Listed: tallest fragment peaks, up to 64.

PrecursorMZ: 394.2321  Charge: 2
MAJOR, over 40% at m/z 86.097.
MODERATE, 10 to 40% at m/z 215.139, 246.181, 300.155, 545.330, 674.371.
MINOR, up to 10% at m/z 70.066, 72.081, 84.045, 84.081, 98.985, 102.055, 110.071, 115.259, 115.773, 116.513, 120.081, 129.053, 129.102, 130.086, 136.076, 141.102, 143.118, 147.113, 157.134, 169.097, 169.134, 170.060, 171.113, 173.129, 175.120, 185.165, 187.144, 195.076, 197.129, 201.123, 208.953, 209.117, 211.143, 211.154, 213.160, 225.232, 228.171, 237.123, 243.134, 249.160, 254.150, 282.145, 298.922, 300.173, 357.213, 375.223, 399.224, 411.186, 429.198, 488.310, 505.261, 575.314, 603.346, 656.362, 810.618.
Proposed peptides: {"LEGIEVK": "99%"}
PTMs: none | Chemical formula: C35H62N8O12 | Theoretical neutral mass: 786.4487 Da | Intensity explained: 82% | Bond coverage: 6 of 6 | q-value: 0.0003 | Precursor neutral mass: 786.450 Da | Residues whose order the peaks leave open: none
Peak assignments:
147.113,y1+
246.181,y2+
375.223,y3+
488.310,y4+
545.330,y5+
674.371,y6+
243.134,b2+
300.155,b3+
129.102,y1-H2O+
130.086,y1-NH3+
228.171,y2-H2O+
357.213,y3-H2O+
656.362,y6-H2O+
282.145,b3-H2O+
215.139,a2+
143.118,internal GI-CO
171.113,internal GI
399.224,internal GIEV
429.198,internal EGIE
72.081,imm V
84.045,imm E-H2O
84.081,imm K-NH3
86.097,imm L/I
102.055,imm E

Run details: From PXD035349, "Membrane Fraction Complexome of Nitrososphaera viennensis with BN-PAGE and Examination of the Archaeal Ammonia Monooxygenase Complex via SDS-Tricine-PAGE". Taxon: Nitrososphaera viennensis EN76. Conditions of this sample: strain: EN76; material: membrane fraction; medium: freshwater medium with ammonium chloride and pyruvate; setting: continuous bioreactor culture; extract: n-dodecyl-beta-D-maltoside solubilised membrane proteins, gel bands. Digested with trypsin. Run on Q Exactive HF. The software merged each recognised isotope cluster into one peak at charge 1.